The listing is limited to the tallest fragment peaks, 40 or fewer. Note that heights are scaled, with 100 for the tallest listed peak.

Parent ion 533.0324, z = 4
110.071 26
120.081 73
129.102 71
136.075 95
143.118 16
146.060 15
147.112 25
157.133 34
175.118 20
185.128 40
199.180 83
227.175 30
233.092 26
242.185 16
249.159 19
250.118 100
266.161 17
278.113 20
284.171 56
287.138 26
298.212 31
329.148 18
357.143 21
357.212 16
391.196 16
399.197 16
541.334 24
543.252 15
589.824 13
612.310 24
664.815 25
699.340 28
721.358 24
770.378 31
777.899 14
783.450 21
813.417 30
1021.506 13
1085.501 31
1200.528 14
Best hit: NYLIALLKDPAM[+15.9949]ASNVDHK (confidence 70%) / NYLIALIKDPAM[+15.9949]ASNVDHK (confidence 30%)
Identified fragments, taking the likeliest candidate: 110.07 -> imm H | 129.10 -> y1-H2O | 136.08 -> imm Y | 147.11 -> y1 | 157.13 -> int(IA-CO) | 185.13 -> int(IA) | 199.18 -> int(LI-CO) | 227.18 -> int(LI) | 242.19 -> int(LK) | 250.12 -> a2 | 266.16 -> y2-H2O | 278.11 -> b2 | 284.17 -> y2 | 298.21 -> int(LIA) | 357.21 -> int(LKD) | 391.20 -> b3 | 399.20 -> y3 | 543.25 -> y10++ | 612.31 -> y5 | 664.82 -> y12++ | 699.34 -> y6 | 721.36 -> y13++ | 770.38 -> y7 | 777.90 -> y14++ | 813.42 -> y15++ | 1021.51 -> y10-CH4SO | 1085.50 -> y10 | 1200.53 -> y11

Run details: The sample: organism: microbial mat metagenome (Epsilon- and Gammaproteobacteria); material: filamentous microbial biofilm; setting: shallow-water marine gas vent, about 3 m depth; extract: total protein, Laemmli buffer and urea, in-gel trypsin digest; method: label-free nanoLC-MS/MS, C18, Q Exactive HF, data-dependent acquisition. The proteins underwent trypsin digestion.